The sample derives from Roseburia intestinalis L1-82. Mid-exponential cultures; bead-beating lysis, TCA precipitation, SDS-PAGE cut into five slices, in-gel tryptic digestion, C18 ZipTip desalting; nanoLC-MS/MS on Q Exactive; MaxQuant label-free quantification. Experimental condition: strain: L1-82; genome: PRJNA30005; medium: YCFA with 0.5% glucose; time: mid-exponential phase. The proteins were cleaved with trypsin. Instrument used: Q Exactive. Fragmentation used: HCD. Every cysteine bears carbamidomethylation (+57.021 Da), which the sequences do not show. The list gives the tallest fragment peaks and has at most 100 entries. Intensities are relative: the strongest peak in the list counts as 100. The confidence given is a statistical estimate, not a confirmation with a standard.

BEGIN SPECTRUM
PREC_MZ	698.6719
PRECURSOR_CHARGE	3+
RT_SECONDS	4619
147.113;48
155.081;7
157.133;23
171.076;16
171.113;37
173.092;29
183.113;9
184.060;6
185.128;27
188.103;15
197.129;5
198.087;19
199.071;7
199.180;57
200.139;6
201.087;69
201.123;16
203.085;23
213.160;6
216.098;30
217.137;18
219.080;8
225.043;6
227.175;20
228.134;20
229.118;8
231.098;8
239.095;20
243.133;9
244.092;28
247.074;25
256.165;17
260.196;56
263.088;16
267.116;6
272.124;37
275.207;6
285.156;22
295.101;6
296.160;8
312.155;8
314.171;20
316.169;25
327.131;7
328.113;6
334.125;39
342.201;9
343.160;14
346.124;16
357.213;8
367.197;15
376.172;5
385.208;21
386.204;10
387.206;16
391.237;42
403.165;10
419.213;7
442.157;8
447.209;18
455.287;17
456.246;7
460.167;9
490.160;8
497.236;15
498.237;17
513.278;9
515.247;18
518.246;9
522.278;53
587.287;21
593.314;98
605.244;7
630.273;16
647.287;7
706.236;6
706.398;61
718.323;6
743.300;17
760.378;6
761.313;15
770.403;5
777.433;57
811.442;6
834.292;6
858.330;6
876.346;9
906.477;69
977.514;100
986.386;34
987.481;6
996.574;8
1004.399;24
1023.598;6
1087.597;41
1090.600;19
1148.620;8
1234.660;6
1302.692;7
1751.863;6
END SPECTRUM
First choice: GLNTEDMDQIAEAIAMMIK
Reliability: 99%
Formula: C87H148N22O31S3; Mass error: +4.6 ppm; Observed mass: 2092.994 Da
Ion assignments:
977.514  y9
593.314  y5
201.087  internal AE
906.477  y8
706.398  y6
777.433  y7
260.196  y2
522.278  y4
147.113  y1
391.237  y3
334.125  internal AMM
171.113  b2
272.124  internal AEA
986.386  b9-H2O
216.098  internal NT
173.092  internal AE-CO
244.092  internal DQ
185.128  internal IA
247.074  internal DM
316.169  internal IAM
1004.399  b9
157.133  internal IA-CO
203.085  internal AM
285.156  b3
385.208  internal IAEA
314.171  internal IAE
228.134  internal LN
198.087  internal NT-H2O
1090.600  y10
447.209  internal IAMM
515.247  b5
256.165  internal AIA
743.300  b7-H2O
346.124  internal TED
387.206  internal AIAM
630.273  b6
263.088  internal MM
761.313  b7
497.236  b5-H2O
188.103  internal NT-CO
386.204  b4
876.346  b8
460.167  internal NTED
490.160  internal DMDQ
296.160  internal IAE-H2O
219.080  internal DM-CO
231.098  internal TE
200.139  internal LN-CO
328.113  internal TED-H2O
858.330  b8-H2O
376.172  internal MMI